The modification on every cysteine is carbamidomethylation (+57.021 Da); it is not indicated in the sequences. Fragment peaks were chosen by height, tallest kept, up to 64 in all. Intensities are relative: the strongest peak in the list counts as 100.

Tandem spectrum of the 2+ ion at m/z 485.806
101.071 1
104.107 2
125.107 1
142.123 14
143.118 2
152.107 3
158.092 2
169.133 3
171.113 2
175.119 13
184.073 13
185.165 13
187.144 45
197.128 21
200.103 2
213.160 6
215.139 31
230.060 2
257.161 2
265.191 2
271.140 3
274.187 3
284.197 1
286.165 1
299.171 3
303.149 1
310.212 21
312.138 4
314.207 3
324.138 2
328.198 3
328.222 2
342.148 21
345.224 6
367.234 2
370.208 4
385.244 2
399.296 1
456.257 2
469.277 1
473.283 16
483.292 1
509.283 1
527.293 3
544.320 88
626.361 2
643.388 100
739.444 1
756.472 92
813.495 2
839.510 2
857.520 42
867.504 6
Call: ITIVAQAVR
Confidence in the match: 0.99
PTMs: none | Molecular formula: C43H79N13O12 | Intensity explained: 86% | Backbone bonds with an ion: 8 of 8 | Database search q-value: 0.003 | Measured neutral mass: 969.597 Da | Cleavage: one end was not made by the enzyme | Order taken from the database: none
Ions assigned: 175.119 y1 +R, 274.187 y2 +V, 345.224 y3 +A, 473.283 y4 +Q, 544.320 y5 +A, 643.388 y6 +V, 756.472 y7 +I, 857.520 y8 +T, 215.139 b2 +IT, 328.222 b3 +I, 158.092 y1-NH3, 257.161 y2-NH3, 328.198 y3-NH3, 456.257 y4-NH3, 527.293 y5-NH3, 626.361 y6-NH3, 739.444 y7-NH3, 839.510 y8-H2O, 197.128 b2-H2O, 310.212 b3-H2O, 187.144 a2, 143.118 internal VA-CO, 171.113 internal VA, 185.165 internal IV-CO, 200.103 internal AQ, 213.160 internal IV, 271.140 internal AQA, 284.197 internal IVA, 299.171 internal VAQ, 314.207 internal TIV, 370.208 internal VAQA, 385.244 internal TIVA, 101.071 immonium Q

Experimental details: A palaeoproteomic workflow was tested on laboratory paint reconstructions (mock-ups with egg or animal glue binders and various pigments, sampled as large and small samples) and then applied to micro-samples from a 15th-century panel painting to identify proteinaceous binders and their species of origin. This run is the large sample from paint mock-up C. The sample: material: paint reconstruction (mock-up). Digestion was done with trypsin. The method of fragmentation was HCD.